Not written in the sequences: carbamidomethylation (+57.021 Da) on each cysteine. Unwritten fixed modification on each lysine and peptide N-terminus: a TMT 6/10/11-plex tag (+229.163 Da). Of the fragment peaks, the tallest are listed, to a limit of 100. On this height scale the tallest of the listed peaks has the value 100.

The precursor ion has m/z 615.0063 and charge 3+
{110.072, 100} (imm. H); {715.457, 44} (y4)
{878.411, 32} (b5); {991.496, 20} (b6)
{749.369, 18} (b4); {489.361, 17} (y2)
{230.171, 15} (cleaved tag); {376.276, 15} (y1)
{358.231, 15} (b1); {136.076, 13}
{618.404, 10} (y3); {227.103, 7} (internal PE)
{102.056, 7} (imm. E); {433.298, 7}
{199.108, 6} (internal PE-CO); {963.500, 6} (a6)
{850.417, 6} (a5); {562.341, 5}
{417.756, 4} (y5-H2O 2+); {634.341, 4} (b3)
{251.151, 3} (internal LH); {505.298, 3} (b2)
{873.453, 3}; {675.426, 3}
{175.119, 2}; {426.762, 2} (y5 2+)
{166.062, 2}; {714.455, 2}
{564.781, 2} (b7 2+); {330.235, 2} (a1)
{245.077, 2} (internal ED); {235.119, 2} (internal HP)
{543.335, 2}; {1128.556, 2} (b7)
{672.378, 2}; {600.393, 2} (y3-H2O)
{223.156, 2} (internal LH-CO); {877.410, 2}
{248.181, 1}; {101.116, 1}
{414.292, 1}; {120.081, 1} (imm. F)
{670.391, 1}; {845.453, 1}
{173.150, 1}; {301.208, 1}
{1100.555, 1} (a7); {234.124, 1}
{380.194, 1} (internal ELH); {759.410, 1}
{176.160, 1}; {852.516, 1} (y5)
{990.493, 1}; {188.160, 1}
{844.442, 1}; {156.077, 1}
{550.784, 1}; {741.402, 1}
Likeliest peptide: QFEDELHPELK
Confidence: 0.99
Modifications: only the fixed ones; Chemical formula: C78[13C]8H133N17[15N]2O25; Theoretical neutral mass: 1841.9929 Da; Mass error: +2.3 ppm; Bond coverage: 10 of 10; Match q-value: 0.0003; Order taken from the database: none

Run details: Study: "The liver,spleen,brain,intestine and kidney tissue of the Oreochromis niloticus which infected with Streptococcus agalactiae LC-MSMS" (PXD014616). This sample is of Oreochromis niloticus niloticus origin. Recorded for this sample: fraction: 5. Protease used: trypsin. Fragmentation was carried out by HCD, with Q Exactive as the instrument.